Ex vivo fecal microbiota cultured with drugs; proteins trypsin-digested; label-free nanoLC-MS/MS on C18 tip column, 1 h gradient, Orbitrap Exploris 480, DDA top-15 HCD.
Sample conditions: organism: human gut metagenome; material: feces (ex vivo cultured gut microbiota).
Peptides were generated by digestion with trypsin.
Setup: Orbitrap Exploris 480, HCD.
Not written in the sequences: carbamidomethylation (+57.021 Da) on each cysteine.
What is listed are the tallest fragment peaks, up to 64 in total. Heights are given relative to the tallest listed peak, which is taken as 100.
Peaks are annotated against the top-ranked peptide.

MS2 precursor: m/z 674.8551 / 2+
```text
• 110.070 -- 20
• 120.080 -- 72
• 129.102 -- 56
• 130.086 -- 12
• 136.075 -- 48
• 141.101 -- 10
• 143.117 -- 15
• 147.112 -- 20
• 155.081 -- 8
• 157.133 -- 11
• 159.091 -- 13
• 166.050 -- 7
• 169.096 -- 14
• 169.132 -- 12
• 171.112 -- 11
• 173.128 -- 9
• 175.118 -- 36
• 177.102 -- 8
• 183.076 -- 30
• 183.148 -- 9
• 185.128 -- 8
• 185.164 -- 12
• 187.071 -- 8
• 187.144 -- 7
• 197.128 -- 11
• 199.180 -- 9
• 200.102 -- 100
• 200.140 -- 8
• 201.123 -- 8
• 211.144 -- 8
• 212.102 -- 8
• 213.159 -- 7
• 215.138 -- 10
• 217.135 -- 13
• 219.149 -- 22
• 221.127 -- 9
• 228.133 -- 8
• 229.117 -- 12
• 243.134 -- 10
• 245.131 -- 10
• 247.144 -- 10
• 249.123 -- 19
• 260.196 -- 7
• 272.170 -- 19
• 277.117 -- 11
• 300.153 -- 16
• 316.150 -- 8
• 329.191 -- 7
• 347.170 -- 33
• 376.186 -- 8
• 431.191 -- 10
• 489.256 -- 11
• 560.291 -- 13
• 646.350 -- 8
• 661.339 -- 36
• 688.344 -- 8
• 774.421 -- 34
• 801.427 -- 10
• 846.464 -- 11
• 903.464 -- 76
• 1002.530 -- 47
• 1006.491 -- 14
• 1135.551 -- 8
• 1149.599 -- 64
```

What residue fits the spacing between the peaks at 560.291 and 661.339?
The peaks are 101.048 apart, matching threonine (T) with residue mass 101.048.

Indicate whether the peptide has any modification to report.
No modification to report.

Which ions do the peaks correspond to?
| m/z | ion |
|---|---|
| 175.118 | y1 +R |
| 489.256 | y4 +AGW |
| 560.291 | y5 +A |
| 661.339 | y6 +T |
| 774.421 | y7 +I |
| 903.464 | y8 +E |
| 1002.530 | y9 +V |
| 1149.599 | y10 +F |
| 200.102 | b2 +AQ |
| 347.170 | b3 +F |
| 183.076 | b2-NH3 |
| 187.144 | int(IT-CO) |
| 197.128 | int(IT-H2O) |
| 201.123 | int(VE-CO) |
| 215.138 | int(IT) |
| 219.149 | int(FV-CO) |
| 229.117 | int(VE) |
| 243.134 | int(EI) |
| 247.144 | int(FV) |
| 376.186 | int(FVE) |
| 120.080 | Imm-F |
| 159.091 | Imm-W |

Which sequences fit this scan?
1) AQFVEITAAGWR (99%)

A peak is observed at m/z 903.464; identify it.
Identity of m/z 903.464: y8 - the last 8 residues (EITAAGWR), charge 1+.

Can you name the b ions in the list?
b2 and b3.